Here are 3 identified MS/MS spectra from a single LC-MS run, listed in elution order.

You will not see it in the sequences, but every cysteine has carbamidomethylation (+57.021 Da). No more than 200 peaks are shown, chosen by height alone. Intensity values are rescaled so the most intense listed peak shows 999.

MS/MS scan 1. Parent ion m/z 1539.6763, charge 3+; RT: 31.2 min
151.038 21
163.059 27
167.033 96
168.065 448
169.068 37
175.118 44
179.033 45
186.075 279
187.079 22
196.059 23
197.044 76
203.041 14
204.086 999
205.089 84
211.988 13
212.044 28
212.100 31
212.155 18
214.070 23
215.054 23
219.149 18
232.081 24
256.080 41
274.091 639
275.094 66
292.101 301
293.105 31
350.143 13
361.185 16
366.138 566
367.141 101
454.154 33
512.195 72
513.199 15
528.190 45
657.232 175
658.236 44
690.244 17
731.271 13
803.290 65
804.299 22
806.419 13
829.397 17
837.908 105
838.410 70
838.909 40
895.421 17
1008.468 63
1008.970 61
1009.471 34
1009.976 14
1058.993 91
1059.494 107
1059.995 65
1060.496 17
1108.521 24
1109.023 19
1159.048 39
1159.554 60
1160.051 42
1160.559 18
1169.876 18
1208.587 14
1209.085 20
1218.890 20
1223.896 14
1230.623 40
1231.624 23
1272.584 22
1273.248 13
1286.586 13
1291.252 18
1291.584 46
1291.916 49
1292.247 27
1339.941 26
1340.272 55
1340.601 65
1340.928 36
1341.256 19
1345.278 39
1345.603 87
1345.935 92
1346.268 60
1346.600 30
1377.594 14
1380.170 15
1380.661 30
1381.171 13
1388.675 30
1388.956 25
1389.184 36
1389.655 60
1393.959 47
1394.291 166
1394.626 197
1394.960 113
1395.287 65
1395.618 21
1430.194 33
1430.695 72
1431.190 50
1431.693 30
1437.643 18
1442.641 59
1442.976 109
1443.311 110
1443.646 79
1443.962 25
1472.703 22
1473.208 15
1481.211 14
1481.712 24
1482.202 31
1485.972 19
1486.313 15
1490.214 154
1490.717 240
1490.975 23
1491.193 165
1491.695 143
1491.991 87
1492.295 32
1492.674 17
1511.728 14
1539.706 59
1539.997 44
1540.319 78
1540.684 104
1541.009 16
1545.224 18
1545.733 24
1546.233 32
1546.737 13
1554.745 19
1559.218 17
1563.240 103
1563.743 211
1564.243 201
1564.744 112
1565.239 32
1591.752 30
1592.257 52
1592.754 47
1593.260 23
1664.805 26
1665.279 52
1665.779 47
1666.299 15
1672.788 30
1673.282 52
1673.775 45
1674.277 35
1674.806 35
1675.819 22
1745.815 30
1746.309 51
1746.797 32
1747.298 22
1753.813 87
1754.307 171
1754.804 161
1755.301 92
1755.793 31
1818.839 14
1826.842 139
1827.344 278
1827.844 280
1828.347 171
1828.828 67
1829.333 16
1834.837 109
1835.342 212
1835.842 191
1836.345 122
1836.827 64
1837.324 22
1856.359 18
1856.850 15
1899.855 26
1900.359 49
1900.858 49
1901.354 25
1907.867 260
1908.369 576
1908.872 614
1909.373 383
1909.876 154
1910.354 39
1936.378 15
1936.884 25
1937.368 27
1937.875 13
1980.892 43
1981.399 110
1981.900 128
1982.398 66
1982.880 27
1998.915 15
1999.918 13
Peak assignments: 175.118 y1+; 806.419 y7+; 1674.806 y14+; 837.908 y14++; 895.421 y15++; 1008.468 y17++; 1058.993 y18++; 1108.521 y19++; 1159.048 y20++; 1208.587 y21++; 361.185 b3+; 829.397 y14-NH3++; 1998.915 y17-NH3+; 219.149 a2+; 168.065 HexNAc-2H2O oxonium; 186.075 HexNAc-H2O oxonium; 204.086 HexNAc oxonium; 274.091 NeuAc-H2O oxonium; 292.101 NeuAc oxonium; 366.138 HexHexNAc oxonium; 512.195 HexHexNAcFuc oxonium; 528.190 Hex2HexNAc oxonium; 657.232 HexHexNAcNeuAc oxonium; 1388.675 Y0++; 1490.214 Y1++; 1563.240 Y1+Fuc++; 1591.752 Y2++; 1672.788 Y3++; 1753.813 Y4++; 1834.837 Y5++; 212.100 int(PN); 169.068 HexNAc-2H2O oxonium isotope; 187.079 HexNAc-H2O oxonium isotope; 205.089 HexNAc oxonium isotope; 275.094 NeuAc-H2O oxonium isotope; 293.105 NeuAc oxonium isotope; 367.141 HexHexNAc oxonium isotope; 513.199 HexHexNAcFuc oxonium isotope; 658.236 HexHexNAcNeuAc oxonium isotope; 838.410 y14++ isotope; 838.909 y14++ 2nd isotope; 1008.970 y17++ isotope; 1009.471 y17++ 2nd isotope; 1009.976 y17++ 3rd isotope; 1059.494 y18++ isotope; 1059.995 y18++ 2nd isotope; 1060.496 y18++ 3rd isotope; 1109.023 y19++ isotope; 1159.554 y20++ isotope; 1160.051 y20++ 2nd isotope; 1160.559 y20++ 3rd isotope; 1209.085 y21++ isotope; 1389.184 Y0++ isotope; 1490.717 Y1++ isotope; 1563.743 Y1+Fuc++ isotope; 1564.243 Y1+Fuc++ 2nd isotope; 1564.744 Y1+Fuc++ 3rd isotope; 1592.257 Y2++ isotope; 1592.754 Y2++ 2nd isotope; 1593.260 Y2++ 3rd isotope; 1673.282 Y3++ isotope; 1673.775 Y3++ 2nd isotope; 1674.277 Y3++ 3rd isotope; 1675.819 y14+ isotope; 1754.307 Y4++ isotope; 1754.804 Y4++ 2nd isotope; 1755.301 Y4++ 3rd isotope; 1835.342 Y5++ isotope; 1835.842 Y5++ 2nd isotope; 1836.345 Y5++ 3rd isotope; 1999.918 y17-NH3+ isotope
Candidate: FVNVTVTPEDQCRPNNVCTGVLTR with an N-glycan of about 1841 Da, composition not settled (0.90)

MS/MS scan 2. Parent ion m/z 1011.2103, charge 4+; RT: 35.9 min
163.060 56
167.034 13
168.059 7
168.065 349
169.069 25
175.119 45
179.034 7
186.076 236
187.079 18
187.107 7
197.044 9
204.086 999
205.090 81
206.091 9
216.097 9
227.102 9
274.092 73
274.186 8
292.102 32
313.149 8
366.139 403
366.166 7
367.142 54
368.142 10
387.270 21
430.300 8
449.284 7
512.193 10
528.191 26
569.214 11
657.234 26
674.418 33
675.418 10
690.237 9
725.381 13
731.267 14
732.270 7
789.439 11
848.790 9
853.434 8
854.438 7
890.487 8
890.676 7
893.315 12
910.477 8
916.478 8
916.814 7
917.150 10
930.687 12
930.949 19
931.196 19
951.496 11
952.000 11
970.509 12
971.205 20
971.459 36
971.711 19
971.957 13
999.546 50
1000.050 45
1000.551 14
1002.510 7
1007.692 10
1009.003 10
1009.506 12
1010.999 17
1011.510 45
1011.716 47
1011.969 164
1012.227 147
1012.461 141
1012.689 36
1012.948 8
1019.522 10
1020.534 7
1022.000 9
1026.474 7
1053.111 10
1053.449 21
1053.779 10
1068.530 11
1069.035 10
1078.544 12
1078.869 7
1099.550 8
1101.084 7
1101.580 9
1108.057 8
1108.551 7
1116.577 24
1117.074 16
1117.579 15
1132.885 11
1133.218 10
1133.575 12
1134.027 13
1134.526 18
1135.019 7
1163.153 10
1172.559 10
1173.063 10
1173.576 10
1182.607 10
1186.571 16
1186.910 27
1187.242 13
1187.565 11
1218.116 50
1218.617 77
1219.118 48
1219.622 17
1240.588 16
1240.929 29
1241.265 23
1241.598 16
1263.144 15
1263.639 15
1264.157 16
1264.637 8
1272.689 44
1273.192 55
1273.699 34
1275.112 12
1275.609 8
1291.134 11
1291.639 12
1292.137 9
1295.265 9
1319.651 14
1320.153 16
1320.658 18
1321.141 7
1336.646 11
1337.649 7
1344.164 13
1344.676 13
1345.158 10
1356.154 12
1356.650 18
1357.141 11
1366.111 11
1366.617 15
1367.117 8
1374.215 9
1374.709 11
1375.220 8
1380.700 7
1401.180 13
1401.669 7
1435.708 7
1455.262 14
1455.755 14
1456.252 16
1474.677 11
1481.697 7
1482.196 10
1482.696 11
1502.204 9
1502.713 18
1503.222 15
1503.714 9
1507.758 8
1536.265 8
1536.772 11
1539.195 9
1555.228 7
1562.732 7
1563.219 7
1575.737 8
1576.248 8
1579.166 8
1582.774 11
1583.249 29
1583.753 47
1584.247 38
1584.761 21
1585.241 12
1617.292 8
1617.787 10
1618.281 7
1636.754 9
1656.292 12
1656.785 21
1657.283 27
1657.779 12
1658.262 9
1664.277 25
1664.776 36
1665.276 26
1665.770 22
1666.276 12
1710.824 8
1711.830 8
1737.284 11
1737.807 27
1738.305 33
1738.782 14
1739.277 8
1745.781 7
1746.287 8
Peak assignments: 175.119 y1+; 387.270 y3+; 674.418 y6+; 789.439 y7+; 1133.575 y10+; 725.381 b7+; 168.065 HexNAc-2H2O oxonium; 186.076 HexNAc-H2O oxonium; 204.086 HexNAc oxonium; 366.139 HexHexNAc oxonium; 528.191 Hex2HexNAc oxonium; 1116.577 Y0++; 1218.116 Y1++; 1291.134 Y1+Fuc++; 1319.651 Y2++; 216.097 int(TN); 313.149 int(PTN); 169.069 HexNAc-2H2O oxonium isotope; 187.079 HexNAc-H2O oxonium isotope; 205.090 HexNAc oxonium isotope; 206.091 HexNAc oxonium 2nd isotope; 367.142 HexHexNAc oxonium isotope; 368.142 HexHexNAc oxonium 2nd isotope; 675.418 y6+ isotope; 1117.074 Y0++ isotope; 1117.579 Y0++ 2nd isotope; 1218.617 Y1++ isotope; 1219.118 Y1++ 2nd isotope; 1219.622 Y1++ 3rd isotope; 1291.639 Y1+Fuc++ isotope; 1292.137 Y1+Fuc++ 2nd isotope; 1320.153 Y2++ isotope; 1320.658 Y2++ 2nd isotope
Candidate: LDAPTNLQFVNETDSTVLVR with an N-glycan of about 1810 Da, composition not settled (0.90)

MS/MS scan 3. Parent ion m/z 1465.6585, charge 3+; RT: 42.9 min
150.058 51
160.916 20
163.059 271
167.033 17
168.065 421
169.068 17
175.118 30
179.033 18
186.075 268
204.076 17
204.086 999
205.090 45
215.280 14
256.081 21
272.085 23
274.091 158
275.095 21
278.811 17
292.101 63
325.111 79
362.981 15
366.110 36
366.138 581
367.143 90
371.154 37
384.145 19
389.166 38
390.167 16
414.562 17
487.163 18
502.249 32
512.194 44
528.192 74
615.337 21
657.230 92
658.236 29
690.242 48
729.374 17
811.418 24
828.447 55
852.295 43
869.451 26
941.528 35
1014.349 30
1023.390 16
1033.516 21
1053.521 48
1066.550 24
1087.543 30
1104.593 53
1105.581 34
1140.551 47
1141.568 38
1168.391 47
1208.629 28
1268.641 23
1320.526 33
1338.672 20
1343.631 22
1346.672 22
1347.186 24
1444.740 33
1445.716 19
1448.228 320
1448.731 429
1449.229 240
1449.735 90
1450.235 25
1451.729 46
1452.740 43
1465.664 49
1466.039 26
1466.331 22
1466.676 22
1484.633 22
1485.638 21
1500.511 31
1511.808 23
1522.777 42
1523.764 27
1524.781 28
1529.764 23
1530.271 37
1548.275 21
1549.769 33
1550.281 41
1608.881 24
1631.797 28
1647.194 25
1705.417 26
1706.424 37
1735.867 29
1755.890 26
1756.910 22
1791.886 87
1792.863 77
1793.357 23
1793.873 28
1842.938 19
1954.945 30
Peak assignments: 175.118 y1+; 389.166 b4+; 502.249 b5+; 615.337 b6+; 729.374 b7+; 828.447 b8+; 941.528 b9+; 1104.593 b10+; 1444.740 b14+; 1755.890 b17+; 1842.938 b18+; 1033.516 y9-NH3+; 1087.543 y20-NH3++; 272.085 b3-H2O+; 371.154 b4-H2O+; 811.418 b8-NH3+; 168.065 HexNAc-2H2O oxonium; 186.075 HexNAc-H2O oxonium; 204.086 HexNAc oxonium; 366.138 HexHexNAc oxonium; 528.192 Hex2HexNAc oxonium; 1448.228 Y1++; 1549.769 Y2++; 1792.863 Y5++; 1465.664 p+++; 169.068 HexNAc-2H2O oxonium isotope; 205.090 HexNAc oxonium isotope; 367.143 HexHexNAc oxonium isotope; 390.167 b4+ isotope; 1448.731 Y1++ isotope; 1449.229 Y1++ 2nd isotope; 1449.735 Y1++ 3rd isotope; 1550.281 Y2++ isotope; 1793.357 Y5++ isotope; 1793.873 Y5++ 2nd isotope
Candidate: SDSVILNVLYGPDAPTISPLNTSYR plus an N-glycan near 1703 Da; its composition is open (0.90)

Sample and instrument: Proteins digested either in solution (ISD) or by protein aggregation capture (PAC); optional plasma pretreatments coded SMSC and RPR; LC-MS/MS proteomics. Digested with trypsin. Fragmented by HCD.